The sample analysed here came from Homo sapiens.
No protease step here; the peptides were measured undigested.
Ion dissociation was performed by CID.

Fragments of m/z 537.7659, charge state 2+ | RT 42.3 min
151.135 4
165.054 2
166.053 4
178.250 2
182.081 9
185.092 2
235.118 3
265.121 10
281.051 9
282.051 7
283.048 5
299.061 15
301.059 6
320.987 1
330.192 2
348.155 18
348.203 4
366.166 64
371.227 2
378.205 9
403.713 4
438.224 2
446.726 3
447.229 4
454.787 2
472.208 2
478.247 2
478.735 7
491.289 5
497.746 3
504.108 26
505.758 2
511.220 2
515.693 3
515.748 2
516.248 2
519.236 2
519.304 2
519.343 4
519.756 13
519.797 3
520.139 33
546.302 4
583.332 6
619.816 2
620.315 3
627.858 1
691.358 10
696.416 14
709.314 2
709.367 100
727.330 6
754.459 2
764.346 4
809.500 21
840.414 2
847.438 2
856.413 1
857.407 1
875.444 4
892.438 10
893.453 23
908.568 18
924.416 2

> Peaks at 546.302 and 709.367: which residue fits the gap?
Gap: 163.065 | Match: tyrosine (Y) | Residue mass: 163.063

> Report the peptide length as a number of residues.
Length: 9 residues.

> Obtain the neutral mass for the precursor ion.
From (m/z − 1.00728) × 2 we get 1073.517 Da.

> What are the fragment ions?
* 182.081 = y1+
* 185.092 = internal PS
* 235.118 = b2+
* 330.192 = b3-H2O+
* 348.155 = y3-H2O+
* 348.203 = b3+
* 366.166 = y3+
* 403.713 = b7++
* 438.224 = b8-H2O++
* 447.229 = b8++
* 511.220 = y4-H2O+
* 546.302 = b5+
* 691.358 = b6-H2O+
* 709.314 = y6-H2O+
* 709.367 = b6+
* 727.330 = y6+
* 840.414 = y7+
* 875.444 = b8-H2O+
* 893.453 = b8+

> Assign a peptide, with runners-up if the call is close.
HPIPTYPSY 99%

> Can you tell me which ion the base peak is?
The peak at m/z 709.367 is b6+: the first 6 residues (HPIPTY), charge 1+.